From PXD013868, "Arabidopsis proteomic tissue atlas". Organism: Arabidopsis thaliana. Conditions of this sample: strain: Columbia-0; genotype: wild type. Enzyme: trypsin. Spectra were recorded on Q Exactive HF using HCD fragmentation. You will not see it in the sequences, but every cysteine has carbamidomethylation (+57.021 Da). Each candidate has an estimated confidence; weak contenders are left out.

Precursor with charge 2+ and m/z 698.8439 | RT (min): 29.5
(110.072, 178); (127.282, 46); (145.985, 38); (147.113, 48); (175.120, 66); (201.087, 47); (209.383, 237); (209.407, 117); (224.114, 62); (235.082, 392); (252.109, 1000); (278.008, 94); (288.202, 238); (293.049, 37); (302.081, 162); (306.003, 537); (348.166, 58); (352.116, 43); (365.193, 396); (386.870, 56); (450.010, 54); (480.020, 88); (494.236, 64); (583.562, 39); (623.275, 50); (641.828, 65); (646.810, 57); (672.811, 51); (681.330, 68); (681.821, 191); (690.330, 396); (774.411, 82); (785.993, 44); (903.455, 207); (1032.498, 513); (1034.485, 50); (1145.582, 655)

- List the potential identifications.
  NHLEEQQTEIR
Certainty: 0.99
Other candidates: none in contention

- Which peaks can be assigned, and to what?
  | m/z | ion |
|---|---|
| 175.12 | y1 +R |
| 288.20 | y2 +I |
| 774.41 | y6 |
| 903.46 | y7 +E |
| 1032.50 | y8 +E |
| 1145.58 | y9 +L |
| 641.83 | y10++ +H |
| 252.11 | b2 +NH |
| 365.19 | b3 +L |
| 494.24 | b4 +E |
| 623.28 | b5 +E |
| 235.08 | b2-NH3 |
| 348.17 | b3-NH3 |
| 224.11 | a2 |
| 690.33 | precursor-NH3++ |
| 110.07 | imm. H |